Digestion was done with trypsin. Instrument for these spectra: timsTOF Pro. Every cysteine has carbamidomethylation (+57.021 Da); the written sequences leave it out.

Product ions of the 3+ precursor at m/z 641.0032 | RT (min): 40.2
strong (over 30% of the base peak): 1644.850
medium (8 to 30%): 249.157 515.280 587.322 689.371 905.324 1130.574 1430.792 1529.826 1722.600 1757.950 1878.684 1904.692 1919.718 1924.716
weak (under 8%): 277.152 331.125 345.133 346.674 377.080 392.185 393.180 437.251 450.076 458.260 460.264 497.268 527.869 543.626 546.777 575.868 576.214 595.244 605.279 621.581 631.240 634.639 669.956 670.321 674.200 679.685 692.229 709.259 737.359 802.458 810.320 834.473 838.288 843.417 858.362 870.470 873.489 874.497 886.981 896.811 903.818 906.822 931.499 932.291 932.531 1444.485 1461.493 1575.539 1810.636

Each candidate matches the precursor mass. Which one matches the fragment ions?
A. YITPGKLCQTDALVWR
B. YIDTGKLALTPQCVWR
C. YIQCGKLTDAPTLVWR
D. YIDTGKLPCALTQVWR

Option D, YIDTGKLPCALTQVWR.

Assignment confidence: near certain, 99%
Ions assigned: y_3 at 460.26 | y_5 at 689.37 | y_6 at 802.46 | y_7 at 873.49 | y_7²⁺ at 437.25 | y_9 at 1130.57 | y_13 at 1529.83 | y_14 at 1644.85 | y_15 at 1757.95 | b_2 at 277.15 | b_3 at 392.19 | b_8-H2O at 870.47 | a_2 at 249.16 | y_7 13C at 874.50